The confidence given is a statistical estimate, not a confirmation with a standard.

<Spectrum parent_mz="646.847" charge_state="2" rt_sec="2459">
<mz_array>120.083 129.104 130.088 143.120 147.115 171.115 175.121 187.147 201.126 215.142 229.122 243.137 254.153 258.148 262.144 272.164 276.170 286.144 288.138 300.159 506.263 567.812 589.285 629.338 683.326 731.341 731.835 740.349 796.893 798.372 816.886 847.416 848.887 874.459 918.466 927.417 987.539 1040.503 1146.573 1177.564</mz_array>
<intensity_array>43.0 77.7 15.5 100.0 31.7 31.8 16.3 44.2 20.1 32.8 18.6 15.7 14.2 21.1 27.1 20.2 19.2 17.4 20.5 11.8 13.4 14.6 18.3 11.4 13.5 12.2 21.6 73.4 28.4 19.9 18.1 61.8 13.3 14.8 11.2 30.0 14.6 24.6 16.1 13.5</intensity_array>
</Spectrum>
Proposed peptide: GTFLDRPMIDK
How sure: 99%
Calculated mass: 1291.6595 Da; Matched intensity: 29%; Bonds covered: 7 of 10; Measured neutral mass: 1291.679 Da; Order not shown by the fragments: G1-T2, D5-P7
Identified fragments: 147.12 is y1 +K; 262.14 is y2 +D; 506.26 is y4 +MI; 874.46 is y7 +DRP; 987.54 is y8 +L; 567.81 is y9^2 +F; 918.47 is b8; 1146.57 is b10 +ID; 129.10 is y1-H2O; 130.09 is y1-NH3; 288.14 is b3-H2O; 120.08 is imm F

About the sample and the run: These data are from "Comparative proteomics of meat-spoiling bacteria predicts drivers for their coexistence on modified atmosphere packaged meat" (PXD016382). Sample details: material: bacterial cells; medium: meat simulation medium; time: exponential growth phase. The digestion used trypsin. Instrument: Q Exactive HF-X; fragmentation: HCD.